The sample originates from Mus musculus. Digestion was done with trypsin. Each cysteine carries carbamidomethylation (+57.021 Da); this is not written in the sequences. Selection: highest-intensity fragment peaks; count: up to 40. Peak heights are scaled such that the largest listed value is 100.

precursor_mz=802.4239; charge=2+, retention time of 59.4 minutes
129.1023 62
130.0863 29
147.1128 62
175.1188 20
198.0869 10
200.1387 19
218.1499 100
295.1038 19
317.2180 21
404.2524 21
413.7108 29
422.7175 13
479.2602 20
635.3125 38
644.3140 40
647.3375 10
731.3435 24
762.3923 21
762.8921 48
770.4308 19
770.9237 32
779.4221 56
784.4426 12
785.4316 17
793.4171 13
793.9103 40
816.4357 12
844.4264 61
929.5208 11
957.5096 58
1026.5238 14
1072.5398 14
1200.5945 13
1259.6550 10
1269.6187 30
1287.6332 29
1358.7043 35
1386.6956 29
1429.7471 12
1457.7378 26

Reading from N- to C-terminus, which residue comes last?
K, that is, lysine.

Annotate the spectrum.
147.1128 y1+
218.1499 y2+
317.2180 y3+
404.2524 y4+
647.3375 y6+
644.3140 b6+
731.3435 b7+
844.4264 b8+
422.7175 b8++
957.5096 b9+
479.2602 b9++
1072.5398 b10+
1200.5945 b11+
1287.6332 b12+
1386.6956 b13+
1457.7378 b14+
129.1023 y1-H2O+
130.0863 y1-NH3+
200.1387 y2-H2O+
1259.6550 y12-NH3+
413.7108 b8-H2O++
1269.6187 b12-H2O+
635.3125 b12-H2O++
816.4357 a8+
929.5208 a9+
1358.7043 a13+
1429.7471 a14+
793.4171 p-H2O++
793.9103 p-NH3++

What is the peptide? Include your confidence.
1. RGNNTTSLLS[Formyl]QSVAK	probable

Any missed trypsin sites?
The number of missed sites is 1: after R1.

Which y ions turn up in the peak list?
y1, y2, y3, y4 and y6.

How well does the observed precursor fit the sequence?
Calculated m/z: 802.4236; error: +0.4 ppm.

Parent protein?
Cytochrome b-c1 complex subunit 2, mitochondrial (Uqcrc2, Q9DB77), residues 301 to 315.